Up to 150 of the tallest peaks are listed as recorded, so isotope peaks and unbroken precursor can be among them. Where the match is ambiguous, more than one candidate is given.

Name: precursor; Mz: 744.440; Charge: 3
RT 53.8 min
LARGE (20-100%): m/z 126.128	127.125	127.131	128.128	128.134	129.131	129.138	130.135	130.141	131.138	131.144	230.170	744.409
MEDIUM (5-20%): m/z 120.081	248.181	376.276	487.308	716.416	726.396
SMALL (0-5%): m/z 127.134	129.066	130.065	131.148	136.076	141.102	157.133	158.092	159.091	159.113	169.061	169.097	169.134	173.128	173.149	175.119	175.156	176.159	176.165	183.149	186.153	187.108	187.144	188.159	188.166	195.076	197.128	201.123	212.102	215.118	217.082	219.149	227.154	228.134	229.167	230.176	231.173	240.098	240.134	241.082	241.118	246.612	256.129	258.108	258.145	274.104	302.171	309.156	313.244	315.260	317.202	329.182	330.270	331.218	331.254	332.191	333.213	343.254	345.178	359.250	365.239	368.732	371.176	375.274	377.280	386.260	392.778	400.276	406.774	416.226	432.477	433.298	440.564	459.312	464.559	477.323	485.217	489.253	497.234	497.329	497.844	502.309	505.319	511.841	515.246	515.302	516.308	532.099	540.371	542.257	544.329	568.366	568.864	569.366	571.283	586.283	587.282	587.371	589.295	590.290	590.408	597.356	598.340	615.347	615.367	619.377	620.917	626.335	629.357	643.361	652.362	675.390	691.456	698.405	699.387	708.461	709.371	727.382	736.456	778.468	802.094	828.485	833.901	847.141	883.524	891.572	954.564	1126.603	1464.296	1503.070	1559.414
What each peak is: 376.276 y1 +K[TMT6plex], 477.323 y2 +T, 590.408 y3 +I, 691.456 y4 +T, 891.572 y6 +SL, 343.254 b1 +[TMT6plex]-I, 400.276 b2 +G, 497.329 b3 +P, 568.366 b4 +A, 736.456 b6 +PA, 883.524 b7 +F, 954.564 b8 +A, 1126.603 b10 +GD, 359.250 y1-NH3, 459.312 y2-H2O, 315.260 a1, 540.371 a4, 708.461 a6, 120.081 immonium F, 230.170 intact tag, 126.128 reporter, 127.125 reporter, 127.131 reporter, 127.134 reporter, 128.128 reporter, 128.134 reporter, 129.131 reporter, 129.138 reporter, 130.135 reporter, 130.141 reporter, 131.138 reporter, 131.144 reporter, 131.148 reporter, 231.173 intact tag isotope, 377.280 y1 isotope, 569.366 b4 isotope
Best candidate: [TMT6plex]-IGPAPAFAGDTISLTITK[TMT6plex]
ID confidence: near certain
Mods: a TMT 6/10/11-plex tag on the N-terminus and a TMT 6/10/11-plex tag on K18; Calculated monoisotopic mass: 2230.2979 Da; Explained intensity: 64%; Backbone bonds with an ion: 13 of 17; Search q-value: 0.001; Protein match: Fibulin-2 (Fbln2, G3V6X1); Taxon: Rattus norvegicus; Measured neutral mass: 2230.298 Da; Residues whose order the peaks leave open: P5-A6, G9-D10, T11-I12, S13-L14

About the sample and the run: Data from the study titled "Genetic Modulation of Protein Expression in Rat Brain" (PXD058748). Derived from Rattus norvegicus. Whole brain lysed in urea, Lys-C and trypsin digestion, 11-plex or 16-plex TMT labelling, offline basic reversed-phase fractionation, acidic LC-MS/MS on Orbitrap Fusion. Enzyme: trypsin. Mass spectrometer: Orbitrap Fusion. Fragmentation method: HCD.